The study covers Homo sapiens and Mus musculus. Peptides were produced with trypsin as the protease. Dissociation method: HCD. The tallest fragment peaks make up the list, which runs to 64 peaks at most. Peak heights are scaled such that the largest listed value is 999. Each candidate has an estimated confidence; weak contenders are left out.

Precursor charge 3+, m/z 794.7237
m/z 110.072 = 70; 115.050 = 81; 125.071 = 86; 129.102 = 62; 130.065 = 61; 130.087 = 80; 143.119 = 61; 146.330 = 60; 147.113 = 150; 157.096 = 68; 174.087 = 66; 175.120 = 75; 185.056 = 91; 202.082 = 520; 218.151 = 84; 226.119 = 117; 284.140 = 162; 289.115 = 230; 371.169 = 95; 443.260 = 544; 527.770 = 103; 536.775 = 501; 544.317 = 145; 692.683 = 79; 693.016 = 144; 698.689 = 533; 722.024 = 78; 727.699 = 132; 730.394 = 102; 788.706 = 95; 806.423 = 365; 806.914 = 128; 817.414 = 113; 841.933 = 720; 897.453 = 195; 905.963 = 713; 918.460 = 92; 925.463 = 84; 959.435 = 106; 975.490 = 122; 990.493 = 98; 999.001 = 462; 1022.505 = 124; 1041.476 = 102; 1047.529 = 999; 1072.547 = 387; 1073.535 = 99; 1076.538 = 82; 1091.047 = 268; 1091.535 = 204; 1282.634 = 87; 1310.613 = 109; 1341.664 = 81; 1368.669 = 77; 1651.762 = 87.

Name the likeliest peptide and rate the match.
SNSPWQANRPTAPGTSWTPQAK (prob. 99%)

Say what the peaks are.
147.113,y1 +K
218.151,y2 +A
443.260,y4 +PQ
544.317,y5 +T
730.394,y6 +W
817.414,y7 +S
918.460,y8 +T
975.490,y9 +G
1072.547,y10 +P
536.775,y10²⁺
1341.664,y13 +PTA
806.423,y15²⁺ +NR
841.933,y16²⁺ +A
905.963,y17²⁺ +Q
999.001,y18²⁺ +W
1047.529,y19²⁺ +P
698.689,y19³⁺
1091.047,y20²⁺ +S
727.699,y20³⁺
202.082,b2 +SN
289.115,b3 +S
1041.476,b9
1310.613,b12 +PTA
129.102,y1-H2O
130.087,y1-NH3
527.770,y10-H2O²⁺
897.453,y17-NH3²⁺
990.493,y18-NH3²⁺
185.056,b2-NH3
174.087,a2
1282.634,a12
788.706,parent-H2O³⁺
226.119,int(PQ)
284.140,int(PW)
371.169,int(SPW)